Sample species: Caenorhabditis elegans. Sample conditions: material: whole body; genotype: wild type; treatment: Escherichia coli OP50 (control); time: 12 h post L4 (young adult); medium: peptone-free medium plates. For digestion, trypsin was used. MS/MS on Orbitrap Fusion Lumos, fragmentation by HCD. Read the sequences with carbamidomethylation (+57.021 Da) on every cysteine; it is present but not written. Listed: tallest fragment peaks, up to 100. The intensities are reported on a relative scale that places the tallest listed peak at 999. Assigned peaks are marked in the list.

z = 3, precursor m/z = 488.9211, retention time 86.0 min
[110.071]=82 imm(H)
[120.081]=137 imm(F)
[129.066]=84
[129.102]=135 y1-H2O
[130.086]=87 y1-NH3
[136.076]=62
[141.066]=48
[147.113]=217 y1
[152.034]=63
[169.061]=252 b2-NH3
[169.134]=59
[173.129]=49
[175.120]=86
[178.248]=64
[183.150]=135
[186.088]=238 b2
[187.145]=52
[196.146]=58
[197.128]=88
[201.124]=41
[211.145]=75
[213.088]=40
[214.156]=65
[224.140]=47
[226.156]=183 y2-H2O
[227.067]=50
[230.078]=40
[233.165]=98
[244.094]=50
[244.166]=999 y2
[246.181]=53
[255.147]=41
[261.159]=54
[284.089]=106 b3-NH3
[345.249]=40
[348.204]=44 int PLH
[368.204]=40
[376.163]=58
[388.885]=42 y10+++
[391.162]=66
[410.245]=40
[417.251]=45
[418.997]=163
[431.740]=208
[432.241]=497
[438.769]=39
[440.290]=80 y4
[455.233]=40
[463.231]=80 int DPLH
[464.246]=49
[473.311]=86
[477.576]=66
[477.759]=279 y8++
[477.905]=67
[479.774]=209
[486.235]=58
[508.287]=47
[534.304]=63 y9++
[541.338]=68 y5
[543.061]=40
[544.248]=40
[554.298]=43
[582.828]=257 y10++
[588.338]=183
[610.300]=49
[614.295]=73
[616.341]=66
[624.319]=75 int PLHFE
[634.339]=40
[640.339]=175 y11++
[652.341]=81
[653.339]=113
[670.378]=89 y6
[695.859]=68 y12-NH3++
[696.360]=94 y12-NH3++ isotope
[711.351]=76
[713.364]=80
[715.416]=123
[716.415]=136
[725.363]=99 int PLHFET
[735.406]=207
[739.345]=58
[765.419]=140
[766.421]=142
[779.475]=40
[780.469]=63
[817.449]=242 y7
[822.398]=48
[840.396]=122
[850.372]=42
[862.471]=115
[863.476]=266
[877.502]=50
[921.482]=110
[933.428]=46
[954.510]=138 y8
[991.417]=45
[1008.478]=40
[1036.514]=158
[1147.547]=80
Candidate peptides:
1. GQDPLHFETPVPK: 0.99
Modified residues: none | Calculated monoisotopic mass: 1463.7409 Da | Mass error: +0.4 ppm | Intensity explained: 41% | Bonds covered: 10 of 12 | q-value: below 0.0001 | Protein match: Ribosomal RNA processing protein 1 homolog (rrp-1, Q18674) | Taxon: Caenorhabditis elegans | Measured neutral mass: 1463.741 Da | Residues the ladder does not order: G1-Q2, P10-V11